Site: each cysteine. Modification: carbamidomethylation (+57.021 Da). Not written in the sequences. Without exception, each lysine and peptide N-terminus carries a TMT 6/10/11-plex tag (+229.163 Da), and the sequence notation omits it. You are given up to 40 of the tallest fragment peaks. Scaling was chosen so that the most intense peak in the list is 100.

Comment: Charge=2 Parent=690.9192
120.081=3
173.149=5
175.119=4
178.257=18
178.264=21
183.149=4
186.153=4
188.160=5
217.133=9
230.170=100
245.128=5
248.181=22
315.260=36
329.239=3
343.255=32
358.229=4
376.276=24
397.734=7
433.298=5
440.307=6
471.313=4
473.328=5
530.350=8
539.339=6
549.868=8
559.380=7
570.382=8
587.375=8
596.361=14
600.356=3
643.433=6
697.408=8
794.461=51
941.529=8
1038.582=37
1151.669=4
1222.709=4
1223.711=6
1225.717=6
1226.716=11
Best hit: LPFPTGYK, firm, 99%
Modifications: only the fixed ones
Chemical formula: C62[13C]8H107N11[15N]2O15
Calculated monoisotopic mass: 1379.8219 Da
Precursor mass error: +1.4 ppm
Bond coverage: 7 of 7
Protein's organism: Cricetulus griseus
Observed mass: 1379.824 Da
Annotated peaks:
120.081=3 "imm. F"
173.149=5 "?"
175.119=4 "?"
178.257=18 "?"
178.264=21 "?"
183.149=4 "?"
186.153=4 "?"
188.160=5 "?"
217.133=9 "internal-PF-CO"
230.170=100 "tag ion"
245.128=5 "internal-PF"
248.181=22 "?"
315.260=36 "a1+"
329.239=3 "?"
343.255=32 "b1+"
358.229=4 "?"
376.276=24 "y1+"
397.734=7 "y5++"
433.298=5 "?"
440.307=6 "b2+"
471.313=4 "?"
473.328=5 "?"
530.350=8 "?"
539.339=6 "y2+"
549.868=8 "?"
559.380=7 "a3+"
570.382=8 "?"
587.375=8 "b3+"
596.361=14 "y3+"
600.356=3 "?"
643.433=6 "?"
697.408=8 "y4+"
794.461=51 "y5+"
941.529=8 "y6+"
1038.582=37 "y7+"
1151.669=4 "?"
1222.709=4 "?"
1223.711=6 "?"
1225.717=6 "?"
1226.716=11 "?"

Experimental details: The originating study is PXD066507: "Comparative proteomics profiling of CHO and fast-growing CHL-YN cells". The sample was prepared from Cricetulus griseus. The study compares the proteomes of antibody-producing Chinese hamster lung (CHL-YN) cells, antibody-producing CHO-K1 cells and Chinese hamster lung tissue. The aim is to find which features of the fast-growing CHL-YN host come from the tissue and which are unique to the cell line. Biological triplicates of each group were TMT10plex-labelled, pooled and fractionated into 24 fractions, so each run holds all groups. The protease here was trypsin. The instrument in this experiment was Orbitrap Fusion Lumos; ions were fragmented by HCD.